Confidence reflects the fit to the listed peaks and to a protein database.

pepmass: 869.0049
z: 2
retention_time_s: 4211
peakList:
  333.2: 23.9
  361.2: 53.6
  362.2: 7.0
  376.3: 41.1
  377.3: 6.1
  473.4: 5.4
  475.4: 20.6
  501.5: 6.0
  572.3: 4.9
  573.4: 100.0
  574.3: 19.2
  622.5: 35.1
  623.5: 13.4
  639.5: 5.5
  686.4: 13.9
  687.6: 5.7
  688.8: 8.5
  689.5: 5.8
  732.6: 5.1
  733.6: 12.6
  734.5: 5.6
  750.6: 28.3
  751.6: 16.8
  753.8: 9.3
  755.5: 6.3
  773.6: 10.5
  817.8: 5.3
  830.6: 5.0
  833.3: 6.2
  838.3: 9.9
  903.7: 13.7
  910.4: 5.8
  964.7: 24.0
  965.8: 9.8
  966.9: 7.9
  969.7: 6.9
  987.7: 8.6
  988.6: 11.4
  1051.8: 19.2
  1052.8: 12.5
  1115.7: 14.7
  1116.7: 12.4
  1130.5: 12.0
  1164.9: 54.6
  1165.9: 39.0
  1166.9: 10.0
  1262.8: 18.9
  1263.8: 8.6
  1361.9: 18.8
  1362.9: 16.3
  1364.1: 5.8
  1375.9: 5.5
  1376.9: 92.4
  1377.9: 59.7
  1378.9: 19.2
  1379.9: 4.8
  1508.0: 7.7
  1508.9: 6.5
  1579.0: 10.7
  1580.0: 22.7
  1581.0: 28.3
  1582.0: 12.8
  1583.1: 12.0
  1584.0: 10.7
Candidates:
1. (+229.16)-MPDLSTLQFVK(+229.16) | 0.99
Modifications: a TMT 6/10/11-plex tag on the N-terminus and a TMT 6/10/11-plex tag on K11
Mass error: +0.2 ppm
Matched intensity: 75%
Backbone bonds with an ion: 8 of 10
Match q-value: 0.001
Protein: Thioredoxin domain-containing protein (PECAL_2P12430, A0A8J2SAF4)
Residues the ladder does not order: P2-D3, T6-L7
Peak annotations: 333.2 = a1, 361.2 = b1, 362.2 = b1 isotope, 376.3 = y1, 377.3 = y1 isotope, 475.4 = y2, 573.4 = b3, 574.3 = b3 isotope, 622.5 = y3, 623.5 = y3 isotope, 686.4 = b4, 687.6 = b4 isotope, 732.6 = y4-H2O, 733.6 = y4-NH3, 734.5 = y4-NH3 isotope, 750.6 = y4, 751.6 = y4 isotope, 755.5 = b5-H2O, 773.6 = b5, 964.7 = y6, 965.8 = y6 isotope, 969.7 = b7-H2O, 987.7 = b7, 1051.8 = y7, 1052.8 = y7 isotope, 1115.7 = b8, 1116.7 = b8 isotope, 1164.9 = y8, 1165.9 = y8 isotope, 1262.8 = b9, 1263.8 = b9 isotope, 1361.9 = b10, 1362.9 = b10 isotope, 1376.9 = y10, 1377.9 = y10 isotope

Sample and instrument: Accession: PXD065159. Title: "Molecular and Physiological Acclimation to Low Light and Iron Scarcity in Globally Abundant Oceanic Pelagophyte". The biological material was derived from Pelagomonas calceolata. Experimental condition: strain: CCMP1756; material: cells; medium: Aquil synthetic seawater; mixed conditions: iron replete, deplete and resupply at high and low light, day and night, plus pooled reference; fraction: 10. Enzymatic digestion was performed using trypsin. Precursors were fragmented using CID; instrument: LTQ Orbitrap Velos. Fragments were measured at unit resolution, so match them within 0.5 m/z.